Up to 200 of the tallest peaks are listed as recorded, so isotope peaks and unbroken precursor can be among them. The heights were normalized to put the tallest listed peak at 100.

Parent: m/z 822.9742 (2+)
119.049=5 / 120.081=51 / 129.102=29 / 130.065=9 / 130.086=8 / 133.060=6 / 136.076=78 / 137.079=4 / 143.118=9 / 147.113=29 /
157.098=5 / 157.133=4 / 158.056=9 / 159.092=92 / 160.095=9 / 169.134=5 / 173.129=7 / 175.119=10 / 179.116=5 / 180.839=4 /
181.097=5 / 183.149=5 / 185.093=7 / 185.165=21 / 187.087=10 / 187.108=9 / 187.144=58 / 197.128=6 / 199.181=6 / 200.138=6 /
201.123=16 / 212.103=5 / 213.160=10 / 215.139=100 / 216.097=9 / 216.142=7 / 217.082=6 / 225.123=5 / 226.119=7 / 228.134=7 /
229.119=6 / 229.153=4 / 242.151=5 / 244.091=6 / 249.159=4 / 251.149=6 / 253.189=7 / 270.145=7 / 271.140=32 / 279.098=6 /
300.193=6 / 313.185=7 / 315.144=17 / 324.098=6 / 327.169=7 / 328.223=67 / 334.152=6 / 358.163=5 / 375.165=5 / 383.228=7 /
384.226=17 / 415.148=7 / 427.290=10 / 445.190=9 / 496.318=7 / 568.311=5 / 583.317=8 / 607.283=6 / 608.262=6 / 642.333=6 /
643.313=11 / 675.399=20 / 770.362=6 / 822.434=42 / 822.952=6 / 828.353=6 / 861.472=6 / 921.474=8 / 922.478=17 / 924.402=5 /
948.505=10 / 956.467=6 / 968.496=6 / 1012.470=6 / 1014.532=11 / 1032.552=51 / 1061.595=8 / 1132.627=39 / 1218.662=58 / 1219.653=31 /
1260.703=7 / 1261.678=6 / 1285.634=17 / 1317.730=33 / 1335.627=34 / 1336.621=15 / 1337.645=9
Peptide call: TLLVSVDEITTNIVK (good)
Elemental formula: C73H129N17O25
Calculated monoisotopic mass: 1643.9346 Da
Protein: Afadin (NEMVEDRAFT_v1g174672, A7SV26)
Position in protein: 247-261
Observed mass: 1643.934 Da
Residues whose order the peaks leave open: T1-L2, S5-V6, D7-I9, T10-V14
Labelled peaks:
| m/z | ion |
|---|---|
| 129.102 | y1-H2O |
| 130.086 | y1-NH3 |
| 147.113 | y1 |
| 187.144 | a2 |
| 197.128 | b2-H2O |
| 215.139 | b2 |
| 216.142 | b2 isotope |
| 229.153 | y2-NH3 |
| 300.193 | int LVS |
| 328.223 | b3 |
| 358.163 | int DEI |
| 427.290 | b4 |
| 496.318 | b5-H2O |
| 675.399 | y6 |
| 1014.532 | y9-H2O |
| 1032.552 | y9 |
| 1218.662 | y11 |
| 1317.730 | y12 |

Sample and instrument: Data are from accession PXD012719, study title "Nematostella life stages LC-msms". The sample material stems from Nematostella vectensis. Digested with trypsin. MS used: Q Exactive. Fragments with a clear isotope pattern were recalculated as singly charged ions.